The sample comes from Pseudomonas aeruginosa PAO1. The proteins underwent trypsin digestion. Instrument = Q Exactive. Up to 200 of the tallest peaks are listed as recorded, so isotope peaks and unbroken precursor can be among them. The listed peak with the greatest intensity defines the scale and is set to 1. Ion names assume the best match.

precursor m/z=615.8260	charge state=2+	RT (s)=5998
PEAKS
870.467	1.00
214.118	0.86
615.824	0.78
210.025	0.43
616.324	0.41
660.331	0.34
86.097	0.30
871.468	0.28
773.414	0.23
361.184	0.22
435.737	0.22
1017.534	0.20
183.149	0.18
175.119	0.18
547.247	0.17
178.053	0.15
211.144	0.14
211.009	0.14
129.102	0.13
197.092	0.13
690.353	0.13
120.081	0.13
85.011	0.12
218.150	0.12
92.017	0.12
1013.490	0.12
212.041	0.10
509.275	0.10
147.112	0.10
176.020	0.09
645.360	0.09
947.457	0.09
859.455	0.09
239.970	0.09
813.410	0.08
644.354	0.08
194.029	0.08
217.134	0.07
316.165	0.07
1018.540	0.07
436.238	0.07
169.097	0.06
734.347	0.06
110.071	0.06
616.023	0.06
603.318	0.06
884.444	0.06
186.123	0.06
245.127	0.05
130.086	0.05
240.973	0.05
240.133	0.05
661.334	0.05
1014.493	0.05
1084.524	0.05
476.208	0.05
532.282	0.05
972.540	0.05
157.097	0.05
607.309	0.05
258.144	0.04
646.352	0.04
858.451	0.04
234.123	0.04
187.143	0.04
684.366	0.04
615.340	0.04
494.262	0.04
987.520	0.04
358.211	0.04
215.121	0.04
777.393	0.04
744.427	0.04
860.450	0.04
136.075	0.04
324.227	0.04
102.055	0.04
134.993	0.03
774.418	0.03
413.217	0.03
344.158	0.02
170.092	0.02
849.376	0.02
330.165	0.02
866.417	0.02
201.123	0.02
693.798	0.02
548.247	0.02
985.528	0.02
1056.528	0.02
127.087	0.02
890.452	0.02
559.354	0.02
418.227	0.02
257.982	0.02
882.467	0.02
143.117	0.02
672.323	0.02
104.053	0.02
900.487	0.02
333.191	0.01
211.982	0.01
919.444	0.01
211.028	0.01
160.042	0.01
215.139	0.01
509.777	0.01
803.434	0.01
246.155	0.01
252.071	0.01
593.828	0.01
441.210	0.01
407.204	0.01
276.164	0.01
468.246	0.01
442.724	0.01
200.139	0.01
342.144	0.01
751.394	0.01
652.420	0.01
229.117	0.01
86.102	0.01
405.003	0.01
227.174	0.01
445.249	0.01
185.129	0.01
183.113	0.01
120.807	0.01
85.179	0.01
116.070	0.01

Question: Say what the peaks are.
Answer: imm(L/I) at 86.10; imm(F) at 120.08; y(1) at 175.12; int. PI-CO at 183.15; int. IA at 185.13; a(2) at 186.12; b(2)-NH3 at 197.09; int. PI at 211.14; b(2) at 214.12; b(2) isotope at 215.12; int. FP-CO at 217.13; int. II at 227.17; int. FP at 245.13; int. PII at 324.23; a(3) at 333.19; b(3)-NH3 at 344.16; int. FPI at 358.21; b(3) at 361.18; y(8)++ at 435.74; y(8)++ isotope at 436.24; b(4)-NH3 at 441.21; y(4) at 476.21; y(9)++ at 509.28; y(9)++ isotope at 509.78; y(5) at 547.25; y(5) isotope at 548.25; precursor-NH3++ at 607.31; precursor++ at 615.82; precursor++ isotope at 616.32; y(6) at 660.33; y(6) isotope at 661.33; y(7) at 773.41; y(7) isotope at 774.42; b(8) at 870.47; b(8) isotope at 871.47; y(9) at 1017.53; y(9) isotope at 1018.54; b(10) at 1056.53

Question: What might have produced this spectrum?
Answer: {"VNFPIIADADR": "high, 99%"}

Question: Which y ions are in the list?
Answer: y1, y4, y5, y6, y7, y8 and y9.

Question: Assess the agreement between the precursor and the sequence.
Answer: From the calculated m/z, 615.8275, an error of -2.4 ppm follows.